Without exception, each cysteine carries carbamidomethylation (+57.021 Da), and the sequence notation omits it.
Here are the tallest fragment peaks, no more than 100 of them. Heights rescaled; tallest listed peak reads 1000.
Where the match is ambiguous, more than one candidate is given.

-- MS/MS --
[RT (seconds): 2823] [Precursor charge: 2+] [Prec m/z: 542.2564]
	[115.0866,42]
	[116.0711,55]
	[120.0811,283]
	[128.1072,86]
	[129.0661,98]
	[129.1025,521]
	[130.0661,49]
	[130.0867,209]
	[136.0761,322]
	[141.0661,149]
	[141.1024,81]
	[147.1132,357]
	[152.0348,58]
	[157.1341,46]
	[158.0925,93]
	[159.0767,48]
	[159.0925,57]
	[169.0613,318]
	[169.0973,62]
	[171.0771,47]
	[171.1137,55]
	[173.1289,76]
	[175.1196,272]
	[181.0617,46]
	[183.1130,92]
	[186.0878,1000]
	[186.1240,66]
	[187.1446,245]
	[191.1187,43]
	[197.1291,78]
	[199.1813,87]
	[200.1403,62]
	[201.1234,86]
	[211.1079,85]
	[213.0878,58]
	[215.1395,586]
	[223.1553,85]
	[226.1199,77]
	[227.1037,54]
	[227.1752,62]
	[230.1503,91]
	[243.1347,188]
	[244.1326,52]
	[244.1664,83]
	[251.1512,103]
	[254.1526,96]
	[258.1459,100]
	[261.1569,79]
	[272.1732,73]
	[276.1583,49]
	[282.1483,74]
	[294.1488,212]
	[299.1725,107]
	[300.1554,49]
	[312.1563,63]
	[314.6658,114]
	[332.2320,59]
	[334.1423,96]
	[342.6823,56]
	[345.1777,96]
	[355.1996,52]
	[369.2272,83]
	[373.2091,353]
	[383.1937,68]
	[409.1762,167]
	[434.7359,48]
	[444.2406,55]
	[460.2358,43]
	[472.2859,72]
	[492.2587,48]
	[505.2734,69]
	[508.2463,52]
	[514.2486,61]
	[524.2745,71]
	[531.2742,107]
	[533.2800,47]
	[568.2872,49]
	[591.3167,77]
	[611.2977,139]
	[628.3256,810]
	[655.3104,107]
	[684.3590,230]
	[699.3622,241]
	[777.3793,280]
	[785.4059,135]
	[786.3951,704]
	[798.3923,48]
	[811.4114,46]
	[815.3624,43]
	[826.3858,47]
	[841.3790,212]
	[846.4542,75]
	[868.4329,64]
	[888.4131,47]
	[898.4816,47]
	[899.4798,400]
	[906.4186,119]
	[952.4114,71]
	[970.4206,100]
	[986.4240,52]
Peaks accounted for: 120.0811 is imm. F; 129.1025 is y1-H2O; 130.0867 is y1-NH3; 147.1132 is y1; 215.1395 is a2; 230.1503 is y2-CH4SO; 243.1347 is b2; 282.1483 is b3-H2O; 294.1488 is y2; 300.1554 is b3; 345.1777 is y3-CH4SO; 409.1762 is y3; 508.2463 is y4; 591.3167 is y5-CH4SO; 655.3104 is y5; 777.3793 is y7-CH4SO; 841.3790 is y7; 906.4186 is y8-CH4SO; 952.4114 is y8-H2O; 970.4206 is y8
Peptide candidates:
* IEGEFVDM[+15.9949]K: confident
PTMs: oxidation on M8
Formula: C47H74N10O17S
Monoisotopic mass: 1082.4954 Da
Matched intensity: 28%
Cleavages seen: 8 of 8
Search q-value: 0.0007
Measured neutral mass: 1082.498 Da
Order not fixed by the main ion series: none
Probable co-eluting peptide: GQLSAPPQMR [z=2] - 175.1196 is y1; 186.0878 is b2; 299.1725 is b3; 531.2742 is y4; 628.3256 is y5; 699.3622 is y6; 786.3951 is y7; 899.4798 is y8

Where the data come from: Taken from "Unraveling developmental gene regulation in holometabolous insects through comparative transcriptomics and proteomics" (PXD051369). In terms of species, the sample is from Bombyx mori. The sample: material: whole animal; time: pupa, day 3 post-pupation; stage: pupa. Digestion was done with trypsin. Acquisition: HCD on Orbitrap Exploris 480.